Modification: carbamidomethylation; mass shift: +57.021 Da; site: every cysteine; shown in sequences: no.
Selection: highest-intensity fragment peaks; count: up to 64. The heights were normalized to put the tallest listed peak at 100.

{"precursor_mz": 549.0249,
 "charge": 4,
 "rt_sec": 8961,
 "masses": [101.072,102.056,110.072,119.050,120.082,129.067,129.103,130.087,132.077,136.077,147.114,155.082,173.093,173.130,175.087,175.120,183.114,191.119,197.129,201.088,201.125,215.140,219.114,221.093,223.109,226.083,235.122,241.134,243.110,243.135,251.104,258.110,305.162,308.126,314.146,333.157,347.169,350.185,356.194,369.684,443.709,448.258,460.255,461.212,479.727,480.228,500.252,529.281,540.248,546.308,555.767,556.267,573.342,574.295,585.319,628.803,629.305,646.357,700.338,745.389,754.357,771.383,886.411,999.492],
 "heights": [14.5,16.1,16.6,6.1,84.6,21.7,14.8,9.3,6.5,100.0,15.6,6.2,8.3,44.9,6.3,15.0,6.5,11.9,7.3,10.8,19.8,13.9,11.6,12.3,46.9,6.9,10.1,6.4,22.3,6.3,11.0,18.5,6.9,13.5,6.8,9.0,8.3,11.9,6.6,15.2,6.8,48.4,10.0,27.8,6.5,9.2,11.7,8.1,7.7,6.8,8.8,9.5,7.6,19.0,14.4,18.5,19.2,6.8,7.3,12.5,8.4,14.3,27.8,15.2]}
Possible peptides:
* FANQILSYGAELDADHPGFK (very high, 99%)
Elemental formula: C100H145N25O31; Mass error: +7.6 ppm; Matched intensity: 79%; Bond coverage: 9 of 19; Species: Homo sapiens; Observed mass: 2192.070 Da; Residues whose order the peaks leave open: F1-A2, Q4-Y8, G9-E11, A14-D15, P17-F19
Ions assigned:
- 101.072: Q immonium
- 102.056: E immonium
- 110.072: H immonium
- 120.082: F immonium
- 129.067: int(GA)
- 129.103: y1-H2O
- 130.087: y1-NH3
- 136.077: Y immonium
- 147.114: y1
- 155.082: int(PG)
- 173.093: int(AE-CO)
- 173.130: int(LS-CO)
- 183.114: int(LS-H2O)
- 191.119: a2
- 201.088: int(AE)
- 201.125: int(LS)
- 215.140: int(EL-CO)
- 219.114: b2
- 221.093: int(YG)
- 223.109: int(SY-CO)
- 235.122: int(HP)
- 243.110: int(NQ)
- 243.135: int(EL)
- 251.104: int(SY)
- 258.110: int(GAE)
- 305.162: a3
- 308.126: int(SYG)
- 314.146: int(ANQ)
- 333.157: b3
- 356.194: int(NQI)
- 443.709: y8^2
- 448.258: y4
- 500.252: y9^2
- 555.767: y10-H2O^2
- 556.267: y10-H2O^2 13C
- 585.319: y5
- 628.803: y12^2
- 629.305: y12^2 13C
- 754.357: y7-NH3
- 771.383: y7
- 886.411: y8
- 999.492: y9

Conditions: Taxonomy: Homo sapiens. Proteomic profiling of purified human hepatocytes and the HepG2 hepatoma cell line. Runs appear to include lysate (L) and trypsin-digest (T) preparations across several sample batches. Conditions of this sample: method: Q Exactive, LC-MS/MS. Digested with trypsin. Method used for fragmentation: HCD.